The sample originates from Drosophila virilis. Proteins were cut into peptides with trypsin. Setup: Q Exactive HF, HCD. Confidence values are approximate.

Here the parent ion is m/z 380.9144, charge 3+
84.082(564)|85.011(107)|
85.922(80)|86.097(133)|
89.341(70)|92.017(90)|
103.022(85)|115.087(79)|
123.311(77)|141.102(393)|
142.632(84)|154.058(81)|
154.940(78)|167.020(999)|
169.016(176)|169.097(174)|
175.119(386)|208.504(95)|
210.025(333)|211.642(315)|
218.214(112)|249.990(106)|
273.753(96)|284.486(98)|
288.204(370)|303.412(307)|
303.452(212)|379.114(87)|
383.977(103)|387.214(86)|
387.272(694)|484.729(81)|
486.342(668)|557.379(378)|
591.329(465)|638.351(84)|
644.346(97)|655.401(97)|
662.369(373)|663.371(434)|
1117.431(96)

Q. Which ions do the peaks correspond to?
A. 175.119 y1, 288.204 y2, 387.272 y3, 486.342 y4, 557.379 y5, 655.401 b6, 84.082 imm. K-NH3, 86.097 imm. L/I

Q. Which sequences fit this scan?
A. KKVMPAVVIR (high, 99%)

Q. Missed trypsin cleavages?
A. 2, namely after K1 and K2.

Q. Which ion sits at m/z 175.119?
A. m/z 175.119 = y1; the last residue (R), charge 1+.